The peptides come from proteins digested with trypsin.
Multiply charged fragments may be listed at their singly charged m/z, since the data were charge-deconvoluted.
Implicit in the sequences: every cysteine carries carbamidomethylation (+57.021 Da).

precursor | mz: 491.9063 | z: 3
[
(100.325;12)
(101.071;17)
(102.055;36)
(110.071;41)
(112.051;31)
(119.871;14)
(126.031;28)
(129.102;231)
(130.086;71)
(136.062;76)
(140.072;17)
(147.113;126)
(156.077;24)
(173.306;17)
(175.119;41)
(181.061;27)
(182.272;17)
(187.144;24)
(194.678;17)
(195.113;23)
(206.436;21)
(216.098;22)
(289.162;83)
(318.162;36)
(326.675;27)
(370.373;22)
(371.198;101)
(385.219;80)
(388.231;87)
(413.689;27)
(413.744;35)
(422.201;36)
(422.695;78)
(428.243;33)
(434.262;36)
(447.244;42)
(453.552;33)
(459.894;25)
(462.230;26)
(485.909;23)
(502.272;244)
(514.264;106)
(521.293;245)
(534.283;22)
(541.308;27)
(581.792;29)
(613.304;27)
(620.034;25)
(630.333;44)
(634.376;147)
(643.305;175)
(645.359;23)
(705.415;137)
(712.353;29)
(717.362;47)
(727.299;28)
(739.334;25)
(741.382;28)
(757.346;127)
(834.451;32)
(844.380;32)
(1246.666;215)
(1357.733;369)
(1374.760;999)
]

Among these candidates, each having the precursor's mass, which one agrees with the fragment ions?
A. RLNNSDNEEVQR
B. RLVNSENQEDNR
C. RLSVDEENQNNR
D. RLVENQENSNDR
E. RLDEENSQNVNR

Candidate E: RLDEENSQNVNR.

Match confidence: almost certain, 99%
Explained peaks:
101.07,immonium Q
102.06,immonium E
175.12,y1
289.16,y2
385.22,b3
388.23,y3
413.69,b7-H2O^2+
422.70,b7^2+
502.27,y4
514.26,b4
613.30,y5-NH3
630.33,y5
643.31,b5
717.36,y6
739.33,b6-H2O
757.35,b6
844.38,b7